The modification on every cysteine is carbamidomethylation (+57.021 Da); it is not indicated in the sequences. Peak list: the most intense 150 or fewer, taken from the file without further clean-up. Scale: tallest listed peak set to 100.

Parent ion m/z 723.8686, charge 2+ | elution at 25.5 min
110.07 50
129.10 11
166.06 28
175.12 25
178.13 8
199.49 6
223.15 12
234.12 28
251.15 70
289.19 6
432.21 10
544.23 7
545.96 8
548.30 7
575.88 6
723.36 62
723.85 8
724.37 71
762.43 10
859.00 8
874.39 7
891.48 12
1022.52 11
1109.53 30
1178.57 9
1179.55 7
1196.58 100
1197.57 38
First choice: LHSSMETLVHHR (0.99)
Elemental formula: C61H99N21O18S
Monoisotopic mass: 1445.7198 Da
Explained intensity: 54%
Residues the ladder does not order: L1-H2, T7-L8, V9-H11
Ions assigned: y1 175.12 | y4 548.30 | y6 762.43 | y7 891.48 | y8 1022.52 | y9 1109.53 | y10 1196.58 | b2 251.15 | y3-NH3 432.21 | y10-H2O 1178.57 | y10-NH3 1179.55 | a2 223.15 | H immonium 110.07

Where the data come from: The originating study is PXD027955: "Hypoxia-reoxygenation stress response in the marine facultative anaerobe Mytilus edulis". The sample comes from Mytilus edulis. Conditions of this sample: material: digestive gland mitochondria; extract: phosphoprotein enrichment; treatment: normoxic control. Digestion enzyme: trypsin. The instrument was Q Exactive.